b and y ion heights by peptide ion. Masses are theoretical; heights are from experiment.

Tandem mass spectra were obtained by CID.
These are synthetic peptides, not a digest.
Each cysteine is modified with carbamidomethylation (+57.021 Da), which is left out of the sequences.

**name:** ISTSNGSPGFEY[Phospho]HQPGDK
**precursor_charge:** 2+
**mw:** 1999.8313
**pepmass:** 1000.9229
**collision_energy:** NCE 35
"m/e","Abundance","ion"
"302.171","20","b3"
"319.161","40","y3"
"416.214","410","y4"
"503.246","30","b5"
"560.267","50","b6"
"600.740","20","y9++"
"629.250","60","y10++"
"647.299","20","b7"
"677.777","100","y11++"
"681.331","50","y6"
"721.293","30","y12++"
"729.290","30","b13++"
"744.352","40","b8"
"793.320","50","b14++"
"801.374","50","b9"
"806.825","100","y14++"
"841.846","70","b15++"
"850.341","110","y15++"
"900.865","220","y16++"
"924.361","150","y7"
"927.870","240","b17++"
"944.381","130","y17++"
"948.442","80","b10"
"1053.404","110","y8"
"1077.485","50","b11"
"1200.472","60","y9"
"1257.494","160","y10"
"1354.546","1000","y11"
"1441.578","70","y12"
"1457.573","140","b13"
"1498.600","100","y13"
"1585.632","290","b14"
"1612.643","40","y14"
"1682.685","20","b15"
"1739.706","40","b16"
"1854.733","50","b17"
END

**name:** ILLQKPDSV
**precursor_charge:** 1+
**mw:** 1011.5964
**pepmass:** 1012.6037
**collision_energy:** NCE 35
"m/e","Abundance","ion"
"340.259","250","b3"
"417.198","180","y4"
"468.318","1000","b4"
"545.293","910","y5"
"596.413","890","b5"
"673.352","310","y6"
"693.466","100","b6"
"786.436","680","y7"
"808.493","1000","b7"
"895.525","680","b8"
"899.520","80","y8"
END

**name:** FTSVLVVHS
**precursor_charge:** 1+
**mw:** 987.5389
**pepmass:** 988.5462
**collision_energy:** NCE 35
"m/e","Abundance","ion"
"342.177","50","y3"
"441.246","30","y4"
"548.308","10","b5"
"554.330","50","y5"
"647.376","110","b6"
"653.398","30","y6"
"740.430","50","y7"
"746.445","100","b7"
"841.478","20","y8"
"883.504","1000","b8"
END

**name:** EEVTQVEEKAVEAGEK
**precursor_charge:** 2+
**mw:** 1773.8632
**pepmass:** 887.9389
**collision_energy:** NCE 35
"m/e","Abundance","ion"
"259.092","30","b2"
"276.155","20","y2"
"333.177","80","y3"
"358.161","40","b3"
"404.214","290","y4"
"459.209","40","b4"
"480.753","20","y9++"
"533.257","270","y5"
"536.761","20","b9++"
"545.275","20","y10++"
"572.280","20","b10++"
"587.267","100","b5"
"594.809","30","y11++"
"621.814","10","b11++"
"632.325","210","y6"
"658.838","100","y12++"
"686.336","150","b6"
"703.362","390","y7"
"709.362","690","y13++"
"721.854","20","b13++"
"750.365","80","b14++"
"758.896","620","y14++"
"814.886","80","b15++"
"815.378","80","b7"
"823.418","310","y15++"
"831.457","460","y8"
"944.421","120","b8"
"960.500","370","y9"
"1072.516","90","b9"
"1089.542","1000","y10"
"1143.553","150","b10"
"1188.611","680","y11"
"1242.621","260","b11"
"1316.669","170","y12"
"1371.664","210","b12"
"1417.717","180","y13"
"1442.701","100","b13"
"1499.722","20","b14"
"1516.785","40","y14"
"1628.765","130","b15"
END

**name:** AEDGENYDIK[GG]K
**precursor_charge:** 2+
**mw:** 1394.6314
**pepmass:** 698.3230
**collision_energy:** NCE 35
"m/e","Abundance","ion"
"201.087","50","b2"
"316.114","150","b3"
"373.135","50","b4"
"389.251","740","y2"
"390.716","10","y5++"
"502.335","610","y3"
"512.259","40","y7++"
"540.770","260","y8++"
"598.283","1000","y9++"
"616.221","130","b6"
"617.362","790","y4"
"625.270","60","b10++"
"662.804","80","y10++"
"779.284","150","b7"
"780.425","530","y5"
"894.468","970","y6"
"1007.395","220","b9"
"1023.511","100","y7"
"1080.532","270","y8"
"1195.559","240","y9"
"1249.533","330","b10"
END

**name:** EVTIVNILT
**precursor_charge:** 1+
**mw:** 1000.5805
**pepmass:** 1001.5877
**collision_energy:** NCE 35
"m/e","Abundance","ion"
"443.250","30","b4"
"460.277","20","y4"
"542.318","90","b5"
"559.345","50","y5"
"656.361","120","b6"
"672.429","20","y6"
"769.445","1000","b7"
"773.477","80","y7"
"882.529","830","b8"
END

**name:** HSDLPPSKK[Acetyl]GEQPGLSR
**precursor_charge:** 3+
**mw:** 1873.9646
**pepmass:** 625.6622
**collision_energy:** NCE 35
"m/e","Abundance","ion"
"225.098","80","b2"
"262.151","40","y2"
"265.158","10","y5++"
"275.635","20","b5++"
"324.161","10","b6++"
"329.188","20","y6++"
"340.125","130","b3"
"367.677","20","b7++"
"375.235","20","y3"
"422.220","20","y8++"
"432.257","40","y4"
"453.209","270","b4"
"507.272","240","y9++"
"516.777","110","b9++"
"529.309","370","y5"
"545.288","60","b10++"
"550.262","60","b5"
"571.320","90","y10++"
"609.809","230","b11++"
"614.836","270","y11++"
"647.315","50","b6"
"657.368","130","y6"
"663.362","110","y12++"
"673.839","60","b12++"
"711.889","1000","y13++"
"722.365","30","b13++"
"734.347","50","b7"
"750.876","30","b14++"
"768.431","540","y14++"
"786.410","60","y7"
"807.418","30","b15++"
"825.944","210","y15++"
"843.432","250","y8"
"850.934","30","b16++"
"862.442","60","b8"
"869.460","440","y16++"
"1013.537","110","y9"
"1032.547","20","b9"
"1325.717","10","y12"
END

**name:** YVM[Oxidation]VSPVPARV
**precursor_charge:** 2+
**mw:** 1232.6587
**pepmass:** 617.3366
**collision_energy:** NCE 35
"m/e","Abundance","ion"
"263.139","30","b2"
"274.187","20","y2"
"345.224","30","y3"
"410.174","250","b3"
"412.753","20","y8++"
"442.277","520","y4"
"486.271","270","y9++"
"509.243","210","b4"
"535.805","50","y10++"
"541.346","40","y5"
"558.797","410","b10++"
"596.275","480","b5"
"638.398","1000","y6"
"693.328","20","b6"
"725.430","520","y7"
"792.396","320","b7"
"824.499","270","y8"
"889.449","60","b8"
"960.486","30","b9"
"971.534","140","y9"
"1116.587","10","b10"
END

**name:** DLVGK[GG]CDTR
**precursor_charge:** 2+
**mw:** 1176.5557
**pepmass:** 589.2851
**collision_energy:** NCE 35
"m/e","Abundance","ion"
"175.119","20","y1"
"229.118","290","b2"
"276.167","470","y2"
"328.187","120","b3"
"385.208","20","b4"
"391.194","40","y3"
"397.185","40","y5++"
"425.695","160","y6++"
"475.230","1000","y7++"
"531.772","490","y8++"
"551.224","290","y4"
"627.346","140","b5"
"787.377","30","b6"
"793.362","90","y5"
"850.384","910","y6"
"902.404","380","b7"
"949.452","130","y7"
"1003.451","70","b8"
END

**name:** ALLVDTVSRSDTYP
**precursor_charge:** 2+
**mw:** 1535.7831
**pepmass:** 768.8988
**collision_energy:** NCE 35
"m/e","Abundance","ion"
"279.134","82","y2"
"397.281","20","b4"
"579.312","41","b11++"
"582.241","20","y5"
"613.356","61","b6"
"629.836","306","b12++"
"676.838","20","y12++"
"711.367","1000","b13++"
"712.424","122","b7"
"733.380","20","y13++"
"738.342","82","y6"
"799.456","20","b8"
"825.374","102","y7"
"924.442","20","y8"
"955.557","143","b9"
"1025.490","41","y9"
"1042.589","61","b10"
"1140.517","41","y10"
"1157.616","82","b11"
"1258.664","367","b12"
"1421.727","490","b13"
END

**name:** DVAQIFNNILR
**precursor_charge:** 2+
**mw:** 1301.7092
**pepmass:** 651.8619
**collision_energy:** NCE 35
"m/e","Abundance","ion"
"215.103","90","b2"
"286.140","80","b3"
"288.203","150","y2"
"401.287","60","y3"
"414.198","210","b4"
"509.296","160","y8++"
"515.330","140","y4"
"527.282","480","b5"
"544.814","460","y9++"
"594.348","10","y10++"
"629.373","300","y5"
"674.351","120","b6"
"776.441","1000","y6"
"788.394","70","b7"
"889.525","490","y7"
"902.437","30","b8"
"1015.521","120","b9"
"1017.584","110","y8"
"1088.621","70","y9"
"1128.605","140","b10"
END

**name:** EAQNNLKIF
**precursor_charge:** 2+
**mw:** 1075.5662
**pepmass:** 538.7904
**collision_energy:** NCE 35
"m/e","Abundance","ion"
"166.086","682","y1"
"201.087","45","b2"
"279.170","1000","y2"
"329.146","61","b3"
"399.709","151","b7++"
"407.265","773","y3"
"438.751","273","y7++"
"443.188","121","b4"
"456.251","970","b8++"
"474.269","76","y8++"
"520.349","409","y4"
"557.231","76","b5"
"634.392","151","y5"
"670.315","364","b6"
"748.435","288","y6"
"798.410","879","b7"
"876.494","212","y7"
"911.495","1000","b8"
END